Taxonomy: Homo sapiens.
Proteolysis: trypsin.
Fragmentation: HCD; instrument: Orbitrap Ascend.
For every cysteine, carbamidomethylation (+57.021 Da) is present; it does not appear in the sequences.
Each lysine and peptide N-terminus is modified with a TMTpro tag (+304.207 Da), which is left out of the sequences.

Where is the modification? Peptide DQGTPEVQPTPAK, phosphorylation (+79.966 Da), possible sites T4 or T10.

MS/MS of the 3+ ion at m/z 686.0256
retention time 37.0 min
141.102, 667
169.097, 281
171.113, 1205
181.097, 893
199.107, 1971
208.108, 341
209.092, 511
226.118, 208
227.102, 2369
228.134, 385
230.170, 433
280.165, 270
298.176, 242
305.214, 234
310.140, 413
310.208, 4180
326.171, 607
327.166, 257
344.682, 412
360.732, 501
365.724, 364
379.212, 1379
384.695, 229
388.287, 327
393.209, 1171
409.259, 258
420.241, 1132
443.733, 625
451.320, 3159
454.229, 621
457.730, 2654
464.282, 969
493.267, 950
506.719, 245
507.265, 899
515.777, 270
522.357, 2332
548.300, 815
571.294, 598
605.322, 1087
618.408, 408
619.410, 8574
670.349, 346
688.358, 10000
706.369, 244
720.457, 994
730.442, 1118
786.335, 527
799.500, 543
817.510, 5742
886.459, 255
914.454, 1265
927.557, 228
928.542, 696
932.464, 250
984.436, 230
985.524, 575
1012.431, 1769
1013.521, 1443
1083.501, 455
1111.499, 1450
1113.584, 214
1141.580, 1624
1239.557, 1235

The modification is assigned to T4: DQGT[Phospho]PEVQPTPAK. Looking at y5 at 817.510, b6 at 1012.431 and b7 at 1111.499, the match is with T4, not with T10.

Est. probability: 0.99
Explained peaks:
| m/z | ion |
|---|---|
| 141.102 | int PA-CO |
| 169.097 | int PA |
| 171.113 | int PT-CO |
| 181.097 | int PT-H2O |
| 199.107 | int PT |
| 209.092 | int PE-H2O |
| 226.118 | int QP |
| 227.102 | int PE |
| 228.134 | int VQ |
| 305.214 | cleaved tag |
| 310.208 | y3 2+ |
| 326.171 | int PEV |
| 327.166 | int QPT |
| 360.732 | y4 2+ |
| 409.259 | y5 2+ |
| 420.241 | b1 |
| 451.320 | y1 |
| 454.229 | int PEVQ |
| 464.282 | y6-H2O 2+ |
| 522.357 | y2 |
| 548.300 | b2 |
| 605.322 | b3 |
| 619.410 | y3 |
| 688.358 | b4-H3PO4 |
| 720.457 | y4 |
| 786.335 | b4 |
| 799.500 | y5-H2O |
| 817.510 | y5 |
| 914.454 | b6-H3PO4 |
| 927.557 | y6-H2O |
| 928.542 | y6-NH3 |
| 984.436 | a6 |
| 1012.431 | b6 |
| 1013.521 | b7-H3PO4 |
| 1083.501 | a7 |
| 1111.499 | b7 |
| 1141.580 | b8-H3PO4 |
| 1239.557 | b8 |